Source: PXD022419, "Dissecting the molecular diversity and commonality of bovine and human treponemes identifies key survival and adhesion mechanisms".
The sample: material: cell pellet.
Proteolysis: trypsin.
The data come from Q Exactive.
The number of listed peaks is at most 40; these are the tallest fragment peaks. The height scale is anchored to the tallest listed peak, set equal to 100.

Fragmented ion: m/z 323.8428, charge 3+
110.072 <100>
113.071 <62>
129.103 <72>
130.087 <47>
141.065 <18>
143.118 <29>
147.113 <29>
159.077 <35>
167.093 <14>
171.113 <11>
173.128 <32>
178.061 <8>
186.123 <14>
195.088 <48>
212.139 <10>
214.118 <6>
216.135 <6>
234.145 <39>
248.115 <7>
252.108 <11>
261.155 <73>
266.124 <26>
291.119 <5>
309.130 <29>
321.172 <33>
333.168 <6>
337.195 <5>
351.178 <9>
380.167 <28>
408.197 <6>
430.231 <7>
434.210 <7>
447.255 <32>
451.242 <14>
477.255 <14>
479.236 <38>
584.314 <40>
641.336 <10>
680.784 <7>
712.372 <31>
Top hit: GTVAGHNVSK - 99%
PTMs: none
Mass error: +2.7 ppm
Cleavages seen: 7 of 9
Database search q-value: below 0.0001
Residues the ladder does not order: G1-T2, N7-V8
Explained peaks: 110.072 (imm. H), 129.103 (y1-H2O), 195.088 (int. GH), 130.087 (y1-NH3), 584.314 (y5), 234.145 (y2), 159.077 (b2), 321.172 (y6++), 447.255 (y4), 712.372 (y7), 143.118 (int. VA-CO), 147.113 (y1), 309.130 (int. GHN), 380.167 (int. AGHN), 266.124 (int. AGH), 141.065 (b2-H2O), 167.093 (int. GH-CO), 186.123 (int. NV-CO), 252.108 (int. HN), 171.113 (int. VA), 641.336 (y6), 351.178 (int. HNV), 430.231 (y4-NH3), 216.135 (y2-H2O), 214.118 (int. NV), 408.197 (int. GHNV)